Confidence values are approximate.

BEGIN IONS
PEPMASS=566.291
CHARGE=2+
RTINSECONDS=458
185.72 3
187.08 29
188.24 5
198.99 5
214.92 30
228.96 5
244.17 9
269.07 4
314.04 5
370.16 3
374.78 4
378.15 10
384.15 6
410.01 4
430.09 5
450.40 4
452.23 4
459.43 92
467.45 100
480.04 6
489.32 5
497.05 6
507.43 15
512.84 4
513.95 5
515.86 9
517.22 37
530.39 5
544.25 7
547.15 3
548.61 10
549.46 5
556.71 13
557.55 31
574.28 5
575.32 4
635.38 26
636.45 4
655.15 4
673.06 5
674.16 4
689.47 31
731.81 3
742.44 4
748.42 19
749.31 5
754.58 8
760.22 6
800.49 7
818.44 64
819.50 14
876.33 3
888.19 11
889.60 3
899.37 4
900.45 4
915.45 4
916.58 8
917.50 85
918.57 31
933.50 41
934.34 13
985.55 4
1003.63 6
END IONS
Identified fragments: y_2 +PK = 244.17, y_4 +SK = 459.43, y_5 +D = 574.28, y_6 +D = 689.47, y_7 +E = 818.44, y_8 +V = 917.50, y_9++ +L = 515.86, b_2 +TL = 214.92, b_7 = 760.22, b_9 +KP = 985.55, y_7-H2O = 800.49, b_7-H2O = 742.44, a_2 = 187.08, parent-H2O++ = 557.55, y_7 isotope = 819.50, y_8 isotope = 918.57
Matches:
* TLVEDDSKPK	0.90
Molecular formula: C48H82N12O19
Calculated monoisotopic mass: 1130.5819 Da
Species: Eubacterium maltosivorans
Residues the ladder does not order: none

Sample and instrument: Biological source: Eubacterium maltosivorans. Cells harvested at late exponential phase; in-stage-tip preparation with DTT reduction, acrylamide alkylation, on-tip trypsin digestion on C18 membranes; nanoLC-MS/MS on an LTQ-Orbitrap XL. Conditions of this sample: material: cells; time: late exponential phase. Digestion was done with trypsin. Peptides were fragmented with CID. The fragment scans are low resolution (about ±0.5 m/z).